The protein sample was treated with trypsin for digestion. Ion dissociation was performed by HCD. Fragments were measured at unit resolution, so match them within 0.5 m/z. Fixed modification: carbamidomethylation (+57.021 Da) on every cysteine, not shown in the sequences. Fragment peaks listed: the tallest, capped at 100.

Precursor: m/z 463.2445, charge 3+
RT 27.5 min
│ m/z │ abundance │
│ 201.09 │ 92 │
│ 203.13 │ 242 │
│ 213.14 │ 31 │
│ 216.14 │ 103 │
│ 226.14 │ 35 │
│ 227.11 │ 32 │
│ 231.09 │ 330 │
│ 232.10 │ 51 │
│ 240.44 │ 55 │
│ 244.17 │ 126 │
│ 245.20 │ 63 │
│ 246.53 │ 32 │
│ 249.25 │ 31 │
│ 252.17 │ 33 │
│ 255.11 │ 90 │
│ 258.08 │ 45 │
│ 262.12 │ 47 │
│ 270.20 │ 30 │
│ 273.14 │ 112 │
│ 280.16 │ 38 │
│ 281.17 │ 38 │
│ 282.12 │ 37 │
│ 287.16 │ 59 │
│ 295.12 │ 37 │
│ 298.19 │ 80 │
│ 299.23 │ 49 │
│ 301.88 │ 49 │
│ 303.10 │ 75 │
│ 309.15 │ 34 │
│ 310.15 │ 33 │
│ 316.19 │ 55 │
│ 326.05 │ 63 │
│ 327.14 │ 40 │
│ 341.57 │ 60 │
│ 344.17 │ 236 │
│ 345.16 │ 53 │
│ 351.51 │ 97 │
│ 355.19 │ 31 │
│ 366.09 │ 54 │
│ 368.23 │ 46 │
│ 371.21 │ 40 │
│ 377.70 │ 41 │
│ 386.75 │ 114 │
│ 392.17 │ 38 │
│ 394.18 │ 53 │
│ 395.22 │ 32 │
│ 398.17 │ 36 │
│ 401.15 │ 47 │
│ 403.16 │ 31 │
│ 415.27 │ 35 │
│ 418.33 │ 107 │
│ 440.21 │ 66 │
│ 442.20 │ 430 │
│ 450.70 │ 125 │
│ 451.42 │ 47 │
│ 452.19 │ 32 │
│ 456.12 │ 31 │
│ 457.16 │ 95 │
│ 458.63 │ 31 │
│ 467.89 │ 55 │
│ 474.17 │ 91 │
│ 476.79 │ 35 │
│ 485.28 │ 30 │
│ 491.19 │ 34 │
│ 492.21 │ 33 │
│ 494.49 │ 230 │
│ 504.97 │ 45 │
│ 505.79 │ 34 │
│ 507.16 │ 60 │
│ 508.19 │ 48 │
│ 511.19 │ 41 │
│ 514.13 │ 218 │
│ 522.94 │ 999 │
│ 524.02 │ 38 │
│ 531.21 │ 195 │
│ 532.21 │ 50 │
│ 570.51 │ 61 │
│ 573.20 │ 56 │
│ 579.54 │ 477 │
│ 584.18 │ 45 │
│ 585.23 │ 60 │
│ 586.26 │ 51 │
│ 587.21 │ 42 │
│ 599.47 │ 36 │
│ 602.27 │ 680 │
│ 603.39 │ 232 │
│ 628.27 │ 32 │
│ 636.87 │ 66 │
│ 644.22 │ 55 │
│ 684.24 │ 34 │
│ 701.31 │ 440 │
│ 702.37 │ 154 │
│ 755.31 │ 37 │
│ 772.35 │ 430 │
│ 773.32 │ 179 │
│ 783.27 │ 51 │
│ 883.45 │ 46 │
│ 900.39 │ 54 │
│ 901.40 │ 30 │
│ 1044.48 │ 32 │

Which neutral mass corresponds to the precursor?
1386.712 Da, found by subtracting 1.00728 from the m/z and multiplying the difference by 3.

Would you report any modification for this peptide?
No, there is none to report.

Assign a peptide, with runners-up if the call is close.
- DDLGSQAVALRDK (prob. 0.99)

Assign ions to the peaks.
231.09 = b2, 262.12 = y2, 326.05 = b3-H2O, 344.17 = b3 or b7 2+, 351.51 = y6 2+, 386.75 = y7 2+ or y11 3+, 418.33 = y3, 450.70 = y8 2+, 457.16 = precursor-H2O 3+, 494.49 = y9 2+, 522.94 = y10 2+, 531.21 = y4, 532.21 = y4 isotope, 579.54 = y11 2+, 602.27 = y5, 603.39 = y5 isotope, 701.31 = y6, 702.37 = y6 isotope, 772.35 = y7, 773.32 = y7 isotope, 900.39 = y8, 901.40 = y8 isotope, 1044.48 = y10